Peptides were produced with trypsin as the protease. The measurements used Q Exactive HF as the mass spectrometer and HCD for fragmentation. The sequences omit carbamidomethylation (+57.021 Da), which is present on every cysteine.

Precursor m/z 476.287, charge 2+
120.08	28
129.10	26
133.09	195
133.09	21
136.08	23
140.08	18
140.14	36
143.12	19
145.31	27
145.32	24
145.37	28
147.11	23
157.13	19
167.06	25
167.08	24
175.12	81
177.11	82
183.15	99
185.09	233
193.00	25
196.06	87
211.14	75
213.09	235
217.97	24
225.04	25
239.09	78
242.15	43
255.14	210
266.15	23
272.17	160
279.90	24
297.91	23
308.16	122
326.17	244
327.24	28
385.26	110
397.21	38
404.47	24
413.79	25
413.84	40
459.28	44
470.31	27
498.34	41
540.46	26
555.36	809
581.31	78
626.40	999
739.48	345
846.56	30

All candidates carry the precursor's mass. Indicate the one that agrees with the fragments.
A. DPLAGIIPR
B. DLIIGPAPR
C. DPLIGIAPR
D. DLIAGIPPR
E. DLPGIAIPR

Chosen: A (DPLAGIIPR). Matched fragment ions of the b and y series: 10 for A, 2 for B, 6 for C, 2 for D and 5 for E.

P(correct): 99%
Marked peaks:
mz,ion
175.12,y1+
272.17,y2+
385.26,y3+
498.34,y4+
555.36,y5+
626.40,y6+
739.48,y7+
213.09,b2+
326.17,b3+
397.21,b4+
255.14,y2-NH3+
308.16,b3-H2O+
185.09,a2+
183.15,internal-PL-CO
211.14,internal-PL
242.15,internal-LAG